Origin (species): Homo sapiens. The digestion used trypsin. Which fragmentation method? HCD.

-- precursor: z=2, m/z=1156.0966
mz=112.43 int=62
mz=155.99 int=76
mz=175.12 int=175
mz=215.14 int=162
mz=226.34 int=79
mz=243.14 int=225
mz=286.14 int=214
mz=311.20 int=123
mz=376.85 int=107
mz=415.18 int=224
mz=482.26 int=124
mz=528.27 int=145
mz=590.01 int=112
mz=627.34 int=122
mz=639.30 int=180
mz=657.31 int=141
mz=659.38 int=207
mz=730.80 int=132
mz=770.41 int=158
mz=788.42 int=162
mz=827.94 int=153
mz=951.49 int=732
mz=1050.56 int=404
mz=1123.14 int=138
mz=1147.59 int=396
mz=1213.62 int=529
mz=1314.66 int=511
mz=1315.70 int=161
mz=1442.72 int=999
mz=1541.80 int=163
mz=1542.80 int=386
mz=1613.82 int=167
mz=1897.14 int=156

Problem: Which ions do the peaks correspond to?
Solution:
ion	m/z
y1 +R	175.12
y6	659.38
y7 +E	788.42
y8 +Y	951.49
y9 +V	1050.56
y10 +Y	1213.62
y11 +T	1314.66
y12 +Q	1442.72
y13 +V	1541.80
y14++ +L	827.94
b2 +EI	243.14
b5 +IGD	528.27
b6 +E	657.31
b7 +L	770.41
b6-H2O	639.30
a2	215.14
precursor-NH3++	1147.59
internal-IGD	286.14
internal-IGDE	415.18

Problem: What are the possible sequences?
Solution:
#1 EIIGDELVQTYVYEGVEAKR, 0.99